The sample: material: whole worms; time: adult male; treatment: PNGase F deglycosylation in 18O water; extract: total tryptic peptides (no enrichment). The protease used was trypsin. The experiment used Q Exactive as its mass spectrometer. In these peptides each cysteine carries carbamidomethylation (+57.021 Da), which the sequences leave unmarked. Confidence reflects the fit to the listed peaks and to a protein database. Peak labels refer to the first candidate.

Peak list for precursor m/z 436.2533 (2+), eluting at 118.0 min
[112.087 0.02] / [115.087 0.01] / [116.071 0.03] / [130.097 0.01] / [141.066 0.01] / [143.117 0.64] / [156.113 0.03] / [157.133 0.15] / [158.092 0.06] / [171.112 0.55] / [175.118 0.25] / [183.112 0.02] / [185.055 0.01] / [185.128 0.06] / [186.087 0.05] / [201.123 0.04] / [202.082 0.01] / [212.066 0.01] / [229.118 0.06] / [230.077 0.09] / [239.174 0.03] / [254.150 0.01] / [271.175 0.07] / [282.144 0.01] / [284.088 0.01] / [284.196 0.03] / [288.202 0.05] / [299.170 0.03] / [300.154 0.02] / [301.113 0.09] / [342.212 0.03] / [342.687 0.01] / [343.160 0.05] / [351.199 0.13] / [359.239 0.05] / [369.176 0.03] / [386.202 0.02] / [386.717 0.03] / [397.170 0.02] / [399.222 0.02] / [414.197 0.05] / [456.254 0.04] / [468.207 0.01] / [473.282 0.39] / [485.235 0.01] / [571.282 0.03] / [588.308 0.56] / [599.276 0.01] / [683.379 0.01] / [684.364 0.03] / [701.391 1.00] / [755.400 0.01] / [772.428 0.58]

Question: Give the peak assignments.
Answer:
m/z 112.09: R-17 immonium
m/z 143.12: a2
m/z 157.13: AL-28 internal
m/z 158.09: y1-17
m/z 171.11: b2
m/z 175.12: y1
m/z 185.13: AL internal
m/z 186.09: NA internal
m/z 201.12: LD-28 internal
m/z 202.08: DN-28 internal
m/z 229.12: LD internal
m/z 230.08: DN internal
m/z 271.18: y2-17
m/z 284.20: b3
m/z 288.20: y2
m/z 299.17: NAI internal
m/z 300.15: ALD internal
m/z 301.11: DNA internal
m/z 342.21: y3-17
m/z 342.69: y6-17^2
m/z 343.16: LDN internal
m/z 351.20: y6^2
m/z 359.24: y3
m/z 386.72: y7^2
m/z 399.22: b4
m/z 414.20: ALDN internal
m/z 456.25: y4-17
m/z 473.28: y4
m/z 571.28: y5-17
m/z 588.31: y5
m/z 683.38: y6-18
m/z 684.36: y6-17
m/z 701.39: y6
m/z 755.40: y7-17
m/z 772.43: y7

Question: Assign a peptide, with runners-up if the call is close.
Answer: VALDNAIR 0.99

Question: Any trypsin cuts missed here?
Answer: The peptide contains none.

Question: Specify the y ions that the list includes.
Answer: y1, y2, y3, y4, y5, y6 and y7.

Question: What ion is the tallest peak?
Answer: At m/z 701.391: y6, corresponding to the last 6 residues (LDNAIR), charge 1+.